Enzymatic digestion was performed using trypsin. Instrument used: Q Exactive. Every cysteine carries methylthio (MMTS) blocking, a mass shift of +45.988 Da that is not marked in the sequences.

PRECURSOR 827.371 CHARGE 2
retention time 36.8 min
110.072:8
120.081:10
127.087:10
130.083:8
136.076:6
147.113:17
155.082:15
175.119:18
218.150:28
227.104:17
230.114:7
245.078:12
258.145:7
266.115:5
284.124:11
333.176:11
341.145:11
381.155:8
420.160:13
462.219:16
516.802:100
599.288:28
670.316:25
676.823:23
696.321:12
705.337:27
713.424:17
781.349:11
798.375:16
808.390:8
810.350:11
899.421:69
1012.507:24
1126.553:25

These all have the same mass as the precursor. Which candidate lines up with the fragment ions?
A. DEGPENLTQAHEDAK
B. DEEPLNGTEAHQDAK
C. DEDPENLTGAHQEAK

DEGPENLTQAHEDAK, listed as A. Matched b and y fragment ions: 12 for A, 7 for B and 5 for C.

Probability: 99%
Assignments: 147.113 (y(1)) | 218.150 (y(2)) | 333.176 (y(3)) | 462.219 (y(4)) | 670.316 (y(6)) | 798.375 (y(7)) | 899.421 (y(8)) | 1012.507 (y(9)) | 1126.553 (y(10)) | 676.823 (y(12)++) | 705.337 (y(13)++) | 245.078 (b(2)) | 781.349 (y(7)-NH3) | 127.087 (int GP-CO) | 155.082 (int GP) | 227.104 (int PE) | 230.114 (int TQ) | 266.115 (int EGP-H2O) | 284.124 (int EGP) | 341.145 (int PEN) | 110.072 (immonium H)